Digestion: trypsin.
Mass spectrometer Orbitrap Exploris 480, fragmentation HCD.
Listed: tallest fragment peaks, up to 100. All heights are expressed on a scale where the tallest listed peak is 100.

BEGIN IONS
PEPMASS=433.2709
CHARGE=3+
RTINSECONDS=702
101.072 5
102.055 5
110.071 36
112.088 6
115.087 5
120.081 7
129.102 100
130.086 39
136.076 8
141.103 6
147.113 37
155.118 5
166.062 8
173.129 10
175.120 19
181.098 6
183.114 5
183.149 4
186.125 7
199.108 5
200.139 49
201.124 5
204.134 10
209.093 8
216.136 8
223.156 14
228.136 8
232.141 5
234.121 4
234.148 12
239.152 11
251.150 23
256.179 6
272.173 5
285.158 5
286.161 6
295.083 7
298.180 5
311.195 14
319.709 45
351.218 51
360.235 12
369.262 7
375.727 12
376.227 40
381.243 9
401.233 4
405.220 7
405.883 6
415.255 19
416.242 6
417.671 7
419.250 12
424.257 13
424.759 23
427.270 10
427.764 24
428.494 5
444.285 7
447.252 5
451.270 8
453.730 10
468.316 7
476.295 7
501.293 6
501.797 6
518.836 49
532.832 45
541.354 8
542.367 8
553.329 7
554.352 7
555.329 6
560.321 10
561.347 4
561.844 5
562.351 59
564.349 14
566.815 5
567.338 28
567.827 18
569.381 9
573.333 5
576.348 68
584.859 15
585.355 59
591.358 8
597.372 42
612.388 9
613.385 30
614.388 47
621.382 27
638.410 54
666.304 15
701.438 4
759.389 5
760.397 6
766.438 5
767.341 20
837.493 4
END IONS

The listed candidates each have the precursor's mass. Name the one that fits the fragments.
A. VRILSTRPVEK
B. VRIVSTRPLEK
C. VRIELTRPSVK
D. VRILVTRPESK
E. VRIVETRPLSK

Candidate E, VRIVETRPLSK. The b and y ions that match come to 5 for A, 4 for B, 4 for C, 7 for D and 12 for E.

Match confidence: confident, 99%
Fragment assignments: 147.113 -> y1, 234.148 -> y2, 444.285 -> y4, 701.438 -> y6, 351.218 -> y6++, 256.179 -> b2, 369.262 -> b3, 597.372 -> b5, 427.764 -> b7++, 476.295 -> b8++, 532.832 -> b9++, 576.348 -> b10++, 129.102 -> y1-H2O, 130.086 -> y1-NH3, 216.136 -> y2-H2O, 591.358 -> y10-NH3++, 239.152 -> b2-NH3, 837.493 -> b7-NH3, 419.250 -> b7-NH3++, 567.338 -> b10-H2O++, 567.827 -> b10-NH3++, 569.381 -> a5, 427.270 -> parent-H2O+++, 102.055 -> E immonium, 112.088 -> R-NH3 immonium